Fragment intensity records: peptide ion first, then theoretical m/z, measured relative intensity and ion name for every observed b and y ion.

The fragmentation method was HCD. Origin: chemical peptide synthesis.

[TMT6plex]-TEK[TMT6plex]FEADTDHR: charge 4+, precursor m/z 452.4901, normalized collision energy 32
156.5926 11 y2²⁺
175.1190 23 y1
214.1060 5 y3²⁺
264.6299 15 y4²⁺
312.1779 77 y2
322.1433 7 y5²⁺
331.2179 5 b1
357.6619 5 y6²⁺
409.2628 100 b3²⁺
427.2048 15 y3
460.2605 6 b2
482.7970 79 b4²⁺
528.2525 23 y4
544.9472 2 b10³⁺
547.3184 78 b5²⁺
582.8369 21 b6²⁺
640.3503 47 b7²⁺
643.2794 21 y5
690.8742 2 b8²⁺
714.3165 16 y6
748.3877 7 b9²⁺
843.3591 3 y7

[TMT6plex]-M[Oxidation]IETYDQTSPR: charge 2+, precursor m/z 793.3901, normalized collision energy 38
175.1190 16 y1
272.1717 26 y2
359.2037 14 y3
377.2056 16 b1
460.2514 12 y4
588.3100 100 y5
619.3323 7 b3
703.3369 6 y6
720.3799 7 b4
866.4003 16 y7
967.4479 23 y8
998.4702 4 b6
1096.4906 17 y9
1209.5746 15 y10

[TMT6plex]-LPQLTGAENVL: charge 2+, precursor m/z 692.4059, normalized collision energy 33
132.1019 4 y1
231.1703 21 y2
343.2543 60 b1
345.2133 2 y3
440.3070 2 b2
568.3656 64 b3
681.4497 98 b4
782.4974 100 b5
839.5188 53 b6
910.5559 74 b7
1039.5985 70 b8
1153.6415 85 b9
1252.7098 2 b10

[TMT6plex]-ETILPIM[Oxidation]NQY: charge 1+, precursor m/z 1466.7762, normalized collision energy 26
359.2128 3 b1
460.2605 6 b2
571.2181 2 y4
573.3445 27 b3
686.4286 100 b4
781.3549 33 y6
783.4814 4 b5
894.4390 8 y7
896.5654 18 b6
1043.6008 6 b7
1108.5707 2 y9
1157.6438 4 b8
1285.7024 3 b9

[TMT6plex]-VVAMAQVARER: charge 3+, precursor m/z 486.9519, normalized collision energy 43
175.1190 49 y1
266.1535 3 y4²⁺
304.1616 10 y2
315.6877 3 y5²⁺
329.2386 35 b1
379.7170 3 y6²⁺
415.2356 5 y7²⁺
428.3070 51 b2
460.2627 2 y3
480.7558 4 y8²⁺
499.3441 100 b3
516.2744 9 y9²⁺
531.2997 5 y4
565.8086 16 y10²⁺
578.3471 3 b9²⁺
630.3846 46 b4
642.8684 2 b10²⁺
701.4218 16 b5
758.4268 4 y6
829.4639 11 y7
960.5043 3 y8
1031.5415 3 y9
1130.6099 2 y10

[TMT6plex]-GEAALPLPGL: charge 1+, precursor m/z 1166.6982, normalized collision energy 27
286.1761 10 y3
416.2343 3 b2
487.2714 5 b3
496.3130 6 y5
558.3085 23 b4
609.3970 3 y6
671.3926 100 b5
768.4453 7 b6
881.5294 58 b7
1035.6036 3 b9

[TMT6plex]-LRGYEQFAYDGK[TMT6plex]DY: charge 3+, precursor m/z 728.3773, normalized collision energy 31
250.1813 6 b2²⁺
278.6920 2 b3²⁺
297.1081 6 y2
343.2543 4 b1
360.2237 3 b4²⁺
413.7108 3 y5²⁺
424.7450 37 b5²⁺
488.7743 64 b6²⁺
495.2425 8 y6²⁺
562.3085 82 b7²⁺
597.8271 100 b8²⁺
654.3660 5 y3
679.3588 27 b9²⁺
711.3875 95 y4
736.8722 86 b10²⁺
765.3829 3 b11²⁺
826.4144 60 y5
848.4828 8 b5
976.5413 16 b6
989.4777 42 y6
1060.5149 21 y7
1123.6097 4 b7
1194.6469 9 b8
1207.5833 6 y8

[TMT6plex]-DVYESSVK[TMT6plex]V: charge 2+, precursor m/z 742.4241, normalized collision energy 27
345.1971 35 b1
444.2656 43 b2
475.3441 23 y2
574.4125 14 y3
607.3289 20 b3
683.8846 100 b8²⁺
736.3715 37 b4
748.4766 42 y5
877.5192 18 y6
1009.5040 13 b7
1040.5825 26 y7

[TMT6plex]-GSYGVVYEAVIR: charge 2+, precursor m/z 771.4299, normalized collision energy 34
175.1190 89 y1
287.1917 26 b1
288.2030 18 y2
374.2237 28 b2
458.3085 62 y4
537.2870 25 b3
594.3085 27 b4
693.3769 57 b5
750.4145 33 y6
792.4453 100 b6
849.4828 23 y7
955.5087 22 b7
1005.5728 37 y9
1084.5513 53 b8
1155.5884 59 b9
1254.6567 39 b10
1255.6681 35 y11
1367.7408 18 b11